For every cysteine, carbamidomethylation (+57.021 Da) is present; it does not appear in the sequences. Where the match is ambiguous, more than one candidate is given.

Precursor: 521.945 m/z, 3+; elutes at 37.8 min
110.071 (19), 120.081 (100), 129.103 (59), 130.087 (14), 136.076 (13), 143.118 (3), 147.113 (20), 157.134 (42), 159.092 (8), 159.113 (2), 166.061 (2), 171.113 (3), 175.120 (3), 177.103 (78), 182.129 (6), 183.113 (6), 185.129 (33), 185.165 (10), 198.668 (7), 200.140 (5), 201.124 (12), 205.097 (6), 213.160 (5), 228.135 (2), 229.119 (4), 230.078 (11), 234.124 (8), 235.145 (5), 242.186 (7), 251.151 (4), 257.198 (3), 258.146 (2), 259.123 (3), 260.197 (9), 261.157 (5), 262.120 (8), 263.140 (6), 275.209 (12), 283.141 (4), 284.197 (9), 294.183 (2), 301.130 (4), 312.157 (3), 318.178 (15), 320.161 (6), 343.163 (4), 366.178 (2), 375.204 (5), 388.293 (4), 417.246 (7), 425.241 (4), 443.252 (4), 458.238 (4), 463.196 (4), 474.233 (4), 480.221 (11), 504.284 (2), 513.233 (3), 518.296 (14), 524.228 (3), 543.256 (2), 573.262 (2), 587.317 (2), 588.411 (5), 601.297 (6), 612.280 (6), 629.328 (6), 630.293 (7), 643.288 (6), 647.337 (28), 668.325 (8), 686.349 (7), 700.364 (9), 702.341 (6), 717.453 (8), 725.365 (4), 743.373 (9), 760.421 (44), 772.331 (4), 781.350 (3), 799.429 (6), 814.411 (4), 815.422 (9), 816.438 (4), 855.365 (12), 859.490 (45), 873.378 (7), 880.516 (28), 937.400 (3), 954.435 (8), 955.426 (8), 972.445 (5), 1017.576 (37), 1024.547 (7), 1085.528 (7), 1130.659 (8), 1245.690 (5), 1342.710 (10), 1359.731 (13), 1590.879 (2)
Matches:
1. GFNDIHYETVIKK - secure
Chemical formula: C72H110N18O21 | Matched intensity: 44% | Residues whose order the peaks leave open: G1-F2, T9-V10
Peak assignments: 147.11 -> y1; 275.21 -> y2; 388.29 -> y3; 588.41 -> y5; 717.45 -> y6; 880.52 -> y7; 1017.58 -> y8; 1130.66 -> y9; 1245.69 -> y10; 1359.73 -> y11; 205.10 -> b2; 129.10 -> y1-H2O; 130.09 -> y1-NH3; 257.20 -> y2-H2O; 1342.71 -> y11-NH3; 301.13 -> b3-H2O; 177.10 -> a2; 343.16 -> int. NDI; 366.18 -> int. DIH; 443.25 -> int. ETVI; 480.22 -> int. NDIH; 543.26 -> int. IHYE; 110.07 -> imm. H; 120.08 -> imm. F; 136.08 -> imm. Y
Likely co-fragmented peptide: AIVLETVGNK, 2+, precursor 522.31. Ions: 185.13 -> b2; 261.16 -> y2; 284.20 -> b3; 318.18 -> y3; 417.25 -> y4; 518.30 -> y5; 647.34 -> y6; 760.42 -> y7; 859.49 -> y8

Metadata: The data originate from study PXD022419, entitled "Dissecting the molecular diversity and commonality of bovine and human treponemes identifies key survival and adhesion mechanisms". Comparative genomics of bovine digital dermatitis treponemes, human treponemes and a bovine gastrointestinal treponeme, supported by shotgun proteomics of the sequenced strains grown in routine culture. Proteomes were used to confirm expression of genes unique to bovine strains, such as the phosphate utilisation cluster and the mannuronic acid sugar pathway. Conditions of this sample: organism: Treponema phagedenis; material: cell pellet. The protein sample was treated with trypsin for digestion. Tandem mass spectra were obtained on Q Exactive.